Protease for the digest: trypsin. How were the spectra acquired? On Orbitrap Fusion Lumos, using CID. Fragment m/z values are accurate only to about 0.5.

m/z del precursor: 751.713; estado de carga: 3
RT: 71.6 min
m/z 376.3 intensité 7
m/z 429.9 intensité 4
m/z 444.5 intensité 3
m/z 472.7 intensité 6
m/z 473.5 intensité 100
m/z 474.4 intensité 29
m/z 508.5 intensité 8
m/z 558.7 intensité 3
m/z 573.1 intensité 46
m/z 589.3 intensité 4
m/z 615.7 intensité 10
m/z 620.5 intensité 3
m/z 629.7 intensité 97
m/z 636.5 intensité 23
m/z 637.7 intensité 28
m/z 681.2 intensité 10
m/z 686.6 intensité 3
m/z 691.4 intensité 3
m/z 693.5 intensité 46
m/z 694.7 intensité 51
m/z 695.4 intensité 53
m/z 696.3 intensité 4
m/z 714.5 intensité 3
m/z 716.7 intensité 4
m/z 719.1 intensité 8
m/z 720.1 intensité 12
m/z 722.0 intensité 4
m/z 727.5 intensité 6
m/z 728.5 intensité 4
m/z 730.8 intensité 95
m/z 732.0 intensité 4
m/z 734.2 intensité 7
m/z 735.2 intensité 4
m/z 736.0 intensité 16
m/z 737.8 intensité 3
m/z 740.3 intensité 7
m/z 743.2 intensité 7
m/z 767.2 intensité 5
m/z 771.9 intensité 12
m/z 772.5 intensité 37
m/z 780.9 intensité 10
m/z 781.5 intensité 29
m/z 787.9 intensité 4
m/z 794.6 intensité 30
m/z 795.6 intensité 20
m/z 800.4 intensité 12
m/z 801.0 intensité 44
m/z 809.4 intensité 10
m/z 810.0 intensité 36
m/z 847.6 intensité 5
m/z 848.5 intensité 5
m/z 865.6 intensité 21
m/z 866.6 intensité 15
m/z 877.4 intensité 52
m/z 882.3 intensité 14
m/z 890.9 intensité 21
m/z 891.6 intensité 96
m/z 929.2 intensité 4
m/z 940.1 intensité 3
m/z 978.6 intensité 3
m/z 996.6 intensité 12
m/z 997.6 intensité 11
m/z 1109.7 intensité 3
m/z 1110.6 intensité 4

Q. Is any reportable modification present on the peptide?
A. Yes. Modification list: a TMT 6/10/11-plex tag on the N-terminus, carbamidomethylation on C6 and a TMT 6/10/11-plex tag on K16.

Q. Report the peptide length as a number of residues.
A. Residue count: 16.

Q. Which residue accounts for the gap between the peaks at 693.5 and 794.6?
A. A gap of 101.1 fits threonine (T), residue mass 101.0.

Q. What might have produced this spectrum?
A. (+229.16)-AASMHC(+57.02)QELMATGYPK(+229.16) (99%)

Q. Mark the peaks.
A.
| m/z | ion |
|---|---|
| 376.3 | y(1)+ |
| 473.5 | y(2)+ |
| 474.4 | y(2)+ isotope |
| 573.1 | b(8)++ |
| 629.7 | b(9)++ |
| 636.5 | y(3)+ |
| 693.5 | y(4)+ |
| 694.7 | b(10)++ |
| 727.5 | b(5)+ |
| 728.5 | b(5)+ isotope |
| 730.8 | b(11)++ |
| 771.9 | b(12)-H2O++ |
| 780.9 | b(12)++ |
| 794.6 | y(5)+ |
| 795.6 | y(5)+ isotope |
| 800.4 | b(13)-H2O++ |
| 809.4 | b(13)++ |
| 847.6 | y(6)-H2O+ |
| 848.5 | y(6)-NH3+ |
| 865.6 | y(6)+ |
| 866.6 | y(6)+ isotope |
| 890.9 | b(14)++ |
| 978.6 | y(7)-H2O+ |
| 996.6 | y(7)+ |
| 1109.7 | y(8)+ |